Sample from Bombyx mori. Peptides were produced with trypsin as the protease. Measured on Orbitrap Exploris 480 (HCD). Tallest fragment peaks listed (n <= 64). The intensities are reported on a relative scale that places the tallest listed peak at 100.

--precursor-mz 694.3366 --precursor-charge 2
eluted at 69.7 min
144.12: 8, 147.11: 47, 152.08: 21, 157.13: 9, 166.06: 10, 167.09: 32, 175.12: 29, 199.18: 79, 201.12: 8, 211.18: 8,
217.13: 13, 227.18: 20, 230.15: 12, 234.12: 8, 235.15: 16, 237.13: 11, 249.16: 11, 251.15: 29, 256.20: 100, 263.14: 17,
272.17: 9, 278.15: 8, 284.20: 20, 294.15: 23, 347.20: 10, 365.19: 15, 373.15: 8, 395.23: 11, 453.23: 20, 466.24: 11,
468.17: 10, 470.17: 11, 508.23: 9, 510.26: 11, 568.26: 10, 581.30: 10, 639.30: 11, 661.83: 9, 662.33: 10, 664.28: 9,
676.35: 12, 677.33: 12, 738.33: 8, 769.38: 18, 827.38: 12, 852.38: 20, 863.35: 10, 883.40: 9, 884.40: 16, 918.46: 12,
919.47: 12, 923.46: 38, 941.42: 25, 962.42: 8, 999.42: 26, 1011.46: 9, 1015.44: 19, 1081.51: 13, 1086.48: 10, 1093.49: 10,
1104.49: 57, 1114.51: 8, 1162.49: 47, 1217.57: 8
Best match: [Carbamidomethyl]-IIYGDSTADTFK
Match probability: 0.80
Measured neutral mass: 1386.659 Da
Fragment annotation:
- 147.11: y1
- 256.20: a2
- 284.20: b2
- 395.23: y3
- 510.26: y4
- 581.30: y5
- 769.38: y7
- 884.40: y8
- 941.42: y9
- 1086.48: y10-H2O
- 1104.49: y10
- 1217.57: y11